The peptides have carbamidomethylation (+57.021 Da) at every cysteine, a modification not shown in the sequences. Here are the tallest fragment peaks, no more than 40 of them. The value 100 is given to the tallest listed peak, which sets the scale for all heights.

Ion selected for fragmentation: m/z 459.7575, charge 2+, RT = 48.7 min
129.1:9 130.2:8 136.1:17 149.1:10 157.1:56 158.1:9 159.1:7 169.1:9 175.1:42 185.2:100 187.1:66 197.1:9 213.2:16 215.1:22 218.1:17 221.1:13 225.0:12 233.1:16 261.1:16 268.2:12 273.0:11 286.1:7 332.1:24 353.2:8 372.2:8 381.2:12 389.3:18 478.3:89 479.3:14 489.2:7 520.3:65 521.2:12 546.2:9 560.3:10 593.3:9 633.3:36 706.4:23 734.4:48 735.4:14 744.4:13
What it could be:
  ALTLMVDR, probability 99%
Elemental formula: C39H71N11O12S
Calculated mass: 917.5004 Da
Precursor error: +0.0 ppm
Residues the ladder does not order: A1-L2, V6-D7
Peak labels:
- y1, 175.1
- y3, 389.3
- y4, 520.3
- y5, 633.3
- y6, 734.4
- b2, 185.2
- b3, 286.1
- b7, 744.4
- y3-NH3, 372.2
- b3-H2O, 268.2
- b4-H2O, 381.2
- a2 or y1-H2O, 157.1
- y4 13C, 521.2
- y6 13C, 735.4

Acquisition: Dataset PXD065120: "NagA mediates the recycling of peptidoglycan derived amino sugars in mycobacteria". The specimen is from Mycolicibacterium smegmatis. Recorded for this sample: material: whole cells; medium: Middlebrook 7H9; time: mid-exponential phase (OD600 0.8); genotype: nagA deletion mutant. For digestion, trypsin was used. Run on Orbitrap Fusion. Fragment masses are of low resolution, good to about 0.5 m/z.